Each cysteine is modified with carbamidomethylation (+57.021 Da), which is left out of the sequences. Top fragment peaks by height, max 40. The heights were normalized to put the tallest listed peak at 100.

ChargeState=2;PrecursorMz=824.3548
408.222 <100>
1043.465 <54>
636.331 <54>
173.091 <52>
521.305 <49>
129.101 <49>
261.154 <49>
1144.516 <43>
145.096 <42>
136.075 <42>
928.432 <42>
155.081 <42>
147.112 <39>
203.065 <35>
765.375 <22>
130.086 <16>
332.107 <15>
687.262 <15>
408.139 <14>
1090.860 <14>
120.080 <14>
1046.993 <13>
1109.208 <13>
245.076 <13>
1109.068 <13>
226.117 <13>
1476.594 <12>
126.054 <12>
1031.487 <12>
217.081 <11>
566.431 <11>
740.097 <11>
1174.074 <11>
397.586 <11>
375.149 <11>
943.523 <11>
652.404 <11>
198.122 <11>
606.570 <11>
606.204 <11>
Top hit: ATSDETDYEDIFNK
Assignment confidence: very high, 99%
Chemical formula: C70H102N16O30 | Mass error: +0.2 ppm | Intensity explained: 79% | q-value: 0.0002 | Species: Saccharomyces cerevisiae | Neutral mass: 1646.695 Da
Fragment matches:
* 147.112 = y1+
* 261.154 = y2+
* 408.222 = y3+
* 521.305 = y4+
* 636.331 = y5+
* 765.375 = y6+
* 928.432 = y7+
* 1043.465 = y8+
* 1144.516 = y9+
* 173.091 = b2+
* 375.149 = b4+
* 129.101 = y1-H2O+
* 130.086 = y1-NH3+
* 155.081 = b2-H2O+
* 145.096 = a2+
* 203.065 = internal SD
* 217.081 = internal TD
* 245.076 = internal DE
* 332.107 = internal SDE
* 408.139 = internal DYE
* 120.080 = Imm-F
* 136.075 = Imm-Y

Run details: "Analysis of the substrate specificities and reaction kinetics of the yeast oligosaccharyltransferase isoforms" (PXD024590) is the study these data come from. Source species: Saccharomyces cerevisiae. The digesting enzyme was trypsin. MS2 spectra: HCD, acquired on Q Exactive.